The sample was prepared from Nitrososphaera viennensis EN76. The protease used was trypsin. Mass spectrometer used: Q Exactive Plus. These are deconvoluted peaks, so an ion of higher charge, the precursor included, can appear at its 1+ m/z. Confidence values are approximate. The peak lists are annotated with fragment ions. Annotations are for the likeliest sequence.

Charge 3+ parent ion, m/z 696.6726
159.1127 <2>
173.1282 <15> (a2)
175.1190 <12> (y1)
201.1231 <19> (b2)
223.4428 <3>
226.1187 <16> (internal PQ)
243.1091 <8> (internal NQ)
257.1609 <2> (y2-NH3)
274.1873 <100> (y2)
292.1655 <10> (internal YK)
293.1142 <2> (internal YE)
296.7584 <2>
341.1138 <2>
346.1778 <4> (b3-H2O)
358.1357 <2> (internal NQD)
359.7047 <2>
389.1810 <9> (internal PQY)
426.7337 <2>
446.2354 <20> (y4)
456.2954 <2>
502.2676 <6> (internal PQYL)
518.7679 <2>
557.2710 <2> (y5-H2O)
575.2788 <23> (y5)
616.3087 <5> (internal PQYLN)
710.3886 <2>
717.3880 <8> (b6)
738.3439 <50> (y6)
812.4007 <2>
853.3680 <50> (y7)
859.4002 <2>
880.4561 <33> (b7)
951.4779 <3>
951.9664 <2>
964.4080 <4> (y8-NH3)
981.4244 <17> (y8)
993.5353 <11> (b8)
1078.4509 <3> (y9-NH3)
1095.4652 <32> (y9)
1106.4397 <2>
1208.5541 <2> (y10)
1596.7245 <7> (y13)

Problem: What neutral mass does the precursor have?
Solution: The m/z less the proton mass (1.00728), all multiplied by 3, is 2086.996 Da.

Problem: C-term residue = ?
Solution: The residue is arginine (R).

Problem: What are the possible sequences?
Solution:
1) ISYKPQYLNQDYEGDVR | high

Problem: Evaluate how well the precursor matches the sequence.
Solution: m/z (calc) = 696.6726; error = 0.0 ppm.

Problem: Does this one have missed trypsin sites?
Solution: It has none.

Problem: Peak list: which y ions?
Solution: y1, y2, y4, y5, y6, y7, y8, y9, y10 and y13.